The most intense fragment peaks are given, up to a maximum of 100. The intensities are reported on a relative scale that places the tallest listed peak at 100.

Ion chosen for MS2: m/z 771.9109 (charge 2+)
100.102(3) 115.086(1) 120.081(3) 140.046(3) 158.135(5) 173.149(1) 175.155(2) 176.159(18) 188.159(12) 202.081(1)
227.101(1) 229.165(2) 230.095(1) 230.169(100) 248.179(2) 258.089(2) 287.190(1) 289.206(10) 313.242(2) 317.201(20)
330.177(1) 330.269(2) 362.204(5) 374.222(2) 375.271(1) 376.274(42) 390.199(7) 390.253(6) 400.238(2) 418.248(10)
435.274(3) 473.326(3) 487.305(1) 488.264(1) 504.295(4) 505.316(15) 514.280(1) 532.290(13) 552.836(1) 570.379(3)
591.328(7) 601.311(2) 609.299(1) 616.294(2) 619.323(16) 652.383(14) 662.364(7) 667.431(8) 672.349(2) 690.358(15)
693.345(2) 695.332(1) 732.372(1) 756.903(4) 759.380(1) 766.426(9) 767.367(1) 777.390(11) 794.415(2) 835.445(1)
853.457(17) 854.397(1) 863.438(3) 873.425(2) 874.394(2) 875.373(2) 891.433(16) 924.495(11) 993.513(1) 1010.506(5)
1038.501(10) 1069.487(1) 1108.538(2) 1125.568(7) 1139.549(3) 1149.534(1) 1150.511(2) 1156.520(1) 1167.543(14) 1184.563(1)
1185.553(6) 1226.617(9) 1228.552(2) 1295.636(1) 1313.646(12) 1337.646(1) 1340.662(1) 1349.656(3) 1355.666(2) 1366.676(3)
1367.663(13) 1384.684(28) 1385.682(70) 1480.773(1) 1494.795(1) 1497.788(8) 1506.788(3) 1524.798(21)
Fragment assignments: y1 +K(+229.16) (376.274), y2 +E (505.316), y3 +F (652.383), y4 +N (766.426), y5 +S (853.457), y6 +A (924.495), y8 +NS (1125.568), y9 +T (1226.617), b1 +(+229.16)-S (317.201), b2 +T (418.248), b3 +N (532.290), b4 +S (619.323), b5 +A (690.358), b6 +S (777.390), b7 +N (891.433), b8 +F (1038.501), b9 +E (1167.543), y2-H2O (487.305), y5-H2O (835.445), y7-H2O (993.513), y8-NH3 (1108.538), b2-H2O (400.238), b3-H2O (514.280), b4-H2O (601.311), b5-H2O (672.349), b6-H2O (759.380), b7-H2O (873.425), b9-H2O (1149.534), b9-NH3 (1150.511), a1 (289.206), a2 (390.253), a3 (504.295), a4 (591.328), a5 (662.364), a7 (863.438), a8 (1010.506), a9 (1139.549), internal NS (202.081), imm(F) (120.081), whole tag (230.169)
First choice: (+229.16)-STNSASNFEK(+229.16) [99%]
Molecular formula: C60[13C]8H109N15[15N]2O23 | Calculated mass: 1541.8091 Da | Precursor error: -1.2 ppm | Intensity explained: 59% | Backbone bonds with an ion: 9 of 9 | Taxon: Nematostella vectensis | Order not shown by the fragments: none

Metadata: Taxonomy: Nematostella vectensis. Experimental condition: material: decellularized mesoglea (extracellular matrix). Proteolysis was carried out with trypsin. MS instrument: Q Exactive.